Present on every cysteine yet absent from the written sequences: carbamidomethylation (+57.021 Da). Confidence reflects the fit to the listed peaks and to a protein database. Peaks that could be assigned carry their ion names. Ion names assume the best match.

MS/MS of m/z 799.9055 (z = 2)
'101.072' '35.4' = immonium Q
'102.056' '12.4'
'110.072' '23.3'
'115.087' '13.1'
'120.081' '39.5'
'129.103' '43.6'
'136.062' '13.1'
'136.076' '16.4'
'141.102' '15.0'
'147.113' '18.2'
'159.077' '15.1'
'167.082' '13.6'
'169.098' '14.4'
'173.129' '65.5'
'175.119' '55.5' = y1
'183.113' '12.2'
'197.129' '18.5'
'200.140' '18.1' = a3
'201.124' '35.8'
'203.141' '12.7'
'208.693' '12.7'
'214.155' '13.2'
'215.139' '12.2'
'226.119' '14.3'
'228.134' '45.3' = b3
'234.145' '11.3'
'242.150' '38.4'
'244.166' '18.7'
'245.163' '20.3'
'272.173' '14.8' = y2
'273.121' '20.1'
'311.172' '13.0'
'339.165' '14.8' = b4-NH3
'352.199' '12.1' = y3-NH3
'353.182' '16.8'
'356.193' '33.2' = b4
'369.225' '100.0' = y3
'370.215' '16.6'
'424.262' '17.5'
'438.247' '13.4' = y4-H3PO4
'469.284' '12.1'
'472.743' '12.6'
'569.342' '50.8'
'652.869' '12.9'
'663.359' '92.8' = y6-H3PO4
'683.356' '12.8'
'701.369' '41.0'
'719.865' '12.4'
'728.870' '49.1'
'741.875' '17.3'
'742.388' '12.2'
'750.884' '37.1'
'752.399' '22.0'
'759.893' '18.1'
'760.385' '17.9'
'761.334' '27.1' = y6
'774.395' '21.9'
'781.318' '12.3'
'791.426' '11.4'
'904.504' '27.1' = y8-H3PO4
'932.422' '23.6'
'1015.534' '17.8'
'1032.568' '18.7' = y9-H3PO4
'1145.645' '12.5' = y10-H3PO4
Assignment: GGIQIQLQPQS[+79.9663]PPR, near certain, 99%
Modified residues: phosphorylation on S11 | Chemical formula: C66H112N21O23P | Calculated monoisotopic mass: 1597.7978 Da | Mass error: -0.8 ppm | Organism: Neurospora crassa | Observed mass: 1597.796 Da

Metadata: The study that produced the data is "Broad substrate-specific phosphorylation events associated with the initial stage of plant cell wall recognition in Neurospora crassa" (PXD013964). Sample origin: Neurospora crassa. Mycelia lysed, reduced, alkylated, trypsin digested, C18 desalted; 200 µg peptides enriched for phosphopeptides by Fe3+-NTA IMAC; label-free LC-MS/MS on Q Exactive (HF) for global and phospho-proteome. Digestion protease: trypsin.